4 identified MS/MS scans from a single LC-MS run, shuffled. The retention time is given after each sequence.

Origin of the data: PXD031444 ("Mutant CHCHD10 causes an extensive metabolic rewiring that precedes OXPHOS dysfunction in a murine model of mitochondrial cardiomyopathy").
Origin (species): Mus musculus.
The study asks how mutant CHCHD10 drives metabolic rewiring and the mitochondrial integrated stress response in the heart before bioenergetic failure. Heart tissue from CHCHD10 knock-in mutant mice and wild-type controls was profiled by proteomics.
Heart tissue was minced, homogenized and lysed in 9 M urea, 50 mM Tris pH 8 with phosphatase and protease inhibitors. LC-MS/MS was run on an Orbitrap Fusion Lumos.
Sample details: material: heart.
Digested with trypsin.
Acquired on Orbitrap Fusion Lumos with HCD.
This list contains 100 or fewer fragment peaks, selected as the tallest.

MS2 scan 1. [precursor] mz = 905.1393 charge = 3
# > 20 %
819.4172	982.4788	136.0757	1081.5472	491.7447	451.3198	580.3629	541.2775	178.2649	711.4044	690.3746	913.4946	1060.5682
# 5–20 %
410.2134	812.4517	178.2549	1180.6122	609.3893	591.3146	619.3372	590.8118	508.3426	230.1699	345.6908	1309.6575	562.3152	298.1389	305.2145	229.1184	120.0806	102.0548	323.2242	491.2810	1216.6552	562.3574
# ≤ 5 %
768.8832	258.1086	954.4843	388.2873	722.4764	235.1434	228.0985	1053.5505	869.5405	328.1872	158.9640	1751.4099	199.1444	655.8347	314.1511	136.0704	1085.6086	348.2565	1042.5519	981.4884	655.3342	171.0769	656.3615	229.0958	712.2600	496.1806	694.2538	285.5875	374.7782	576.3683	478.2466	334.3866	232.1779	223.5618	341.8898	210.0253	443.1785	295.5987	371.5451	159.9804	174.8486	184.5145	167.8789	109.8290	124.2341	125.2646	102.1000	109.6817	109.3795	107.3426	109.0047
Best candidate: (+304.21)-GEAGAEYVVESTGVFTTMEK(+304.21) (0.99)
Marked peaks: 451.32 -> y1, 580.36 -> y2, 711.40 -> y3, 812.45 -> y4, 913.49 -> y5, 1060.57 -> y6, 1216.66 -> y8, 491.28 -> b2, 562.32 -> b3, 619.34 -> b4, 690.37 -> b5, 819.42 -> b6, 982.48 -> b7, 1081.55 -> b8, 1180.61 -> b9, 1309.66 -> b10, 562.36 -> y2-18, 1042.55 -> y6-18, 954.48 -> a7, 1053.55 -> a8, 199.14 -> int. VV, 229.12 -> int. VE, 258.11 -> int. EAG, 328.19 -> int. VVE, 102.05 -> imm. E, 120.08 -> imm. F, 136.08 -> imm. Y, 305.21 -> cleaved tag
Elution time: 87.2 minutes

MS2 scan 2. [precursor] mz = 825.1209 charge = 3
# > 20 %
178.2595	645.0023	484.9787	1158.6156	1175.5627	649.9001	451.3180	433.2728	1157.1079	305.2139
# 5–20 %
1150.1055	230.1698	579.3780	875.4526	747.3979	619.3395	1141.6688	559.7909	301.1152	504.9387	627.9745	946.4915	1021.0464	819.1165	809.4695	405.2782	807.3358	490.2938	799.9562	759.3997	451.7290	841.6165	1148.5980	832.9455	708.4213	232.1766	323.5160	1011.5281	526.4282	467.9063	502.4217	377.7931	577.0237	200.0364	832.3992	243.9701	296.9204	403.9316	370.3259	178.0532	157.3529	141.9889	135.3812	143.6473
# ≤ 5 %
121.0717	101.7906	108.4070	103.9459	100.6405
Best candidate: (+304.21)-QGQ(+0.98)QQAGGDGK(+304.21)TEQK(+304.21) (0.95)
Marked peaks: 451.32 -> y1, 579.38 -> y2, 708.42 -> y3, 809.47 -> y4, 649.90 -> y6^2, 799.96 -> y10^2, 1021.05 -> y14^2, 433.27 -> b1, 490.29 -> b2, 619.34 -> b3, 747.40 -> b4, 875.45 -> b5, 946.49 -> b6, 1175.56 -> b9, 832.95 -> b11^2, 405.28 -> a1, 819.12 -> prec-18^3, 301.12 -> int. AGGD, 305.21 -> cleaved tag
Elution time: 16.4 minutes

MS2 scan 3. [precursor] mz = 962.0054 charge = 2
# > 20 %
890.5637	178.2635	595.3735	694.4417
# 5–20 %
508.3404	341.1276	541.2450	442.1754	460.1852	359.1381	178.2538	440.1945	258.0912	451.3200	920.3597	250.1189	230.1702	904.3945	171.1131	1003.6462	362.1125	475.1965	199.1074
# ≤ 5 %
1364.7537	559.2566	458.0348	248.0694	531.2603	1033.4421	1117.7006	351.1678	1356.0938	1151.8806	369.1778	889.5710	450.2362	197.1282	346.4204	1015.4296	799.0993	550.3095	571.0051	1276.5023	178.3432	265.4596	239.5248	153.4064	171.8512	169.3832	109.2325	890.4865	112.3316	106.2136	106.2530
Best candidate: TPC(+57.02)TVSC(+57.02)NIPVVSGK(+304.21) (0.99)
Marked peaks: 451.32 -> y1, 508.34 -> y2, 595.37 -> y3, 694.44 -> y4, 890.56 -> y6, 1003.65 -> y7, 1364.75 -> y10, 199.11 -> b2, 359.14 -> b3, 460.19 -> b4, 559.26 -> b5, 920.36 -> b8, 1033.44 -> b9, 341.13 -> b3-18, 442.18 -> b4-18, 541.25 -> b5-18, 1015.43 -> b9-18, 171.11 -> a2, 531.26 -> a5, 197.13 -> int. PV, 248.07 -> int. SC(+57.02), 258.09 -> int. PC(+57.02), 362.11 -> int. SC(+57.02)N, 475.20 -> int. SC(+57.02)NI
Elution time: 49.2 minutes

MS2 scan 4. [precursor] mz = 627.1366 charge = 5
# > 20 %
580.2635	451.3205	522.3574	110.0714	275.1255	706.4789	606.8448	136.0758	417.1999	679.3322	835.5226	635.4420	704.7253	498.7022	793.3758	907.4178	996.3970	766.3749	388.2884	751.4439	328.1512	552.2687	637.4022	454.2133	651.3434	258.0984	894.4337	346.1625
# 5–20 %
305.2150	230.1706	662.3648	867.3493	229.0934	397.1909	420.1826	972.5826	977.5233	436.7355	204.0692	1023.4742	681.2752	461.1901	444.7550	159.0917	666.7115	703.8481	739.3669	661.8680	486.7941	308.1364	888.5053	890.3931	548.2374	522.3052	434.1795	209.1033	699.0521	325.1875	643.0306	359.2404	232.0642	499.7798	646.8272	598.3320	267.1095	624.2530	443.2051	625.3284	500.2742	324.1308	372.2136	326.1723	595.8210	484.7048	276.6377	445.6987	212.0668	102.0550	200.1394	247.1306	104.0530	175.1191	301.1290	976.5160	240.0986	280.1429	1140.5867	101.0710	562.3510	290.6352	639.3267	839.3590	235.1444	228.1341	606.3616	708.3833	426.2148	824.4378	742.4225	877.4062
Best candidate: HHAAYVNNLNATEEK(+304.21)YHEALAK(+304.21) (0.99)
Marked peaks: 451.32 -> y1, 522.36 -> y2, 635.44 -> y3, 706.48 -> y4, 835.52 -> y5, 972.58 -> y6, 486.79 -> y6^2, 643.03 -> y11^3, 666.71 -> y12^3, 704.73 -> y13^3, 742.42 -> y14^3, 275.13 -> b2, 346.16 -> b3, 417.20 -> b4, 209.10 -> b4^2, 580.26 -> b5, 290.64 -> b5^2, 679.33 -> b6, 793.38 -> b7, 397.19 -> b7^2, 907.42 -> b8, 454.21 -> b8^2, 328.15 -> b3-18, 890.39 -> b8-17, 445.70 -> b8-17^2, 247.13 -> a2, 552.27 -> a5, 200.14 -> int. NL-28, 228.13 -> int. NL, 229.09 -> int. NN, 267.11 -> int. HE, 280.14 -> int. HAA, 301.13 -> int. YH, 443.21 -> int. HAAY, 562.35 -> int. EK(+304.21), 102.06 -> imm. E, 110.07 -> imm. H, 136.08 -> imm. Y, 305.22 -> cleaved tag
Elution time: 44.4 minutes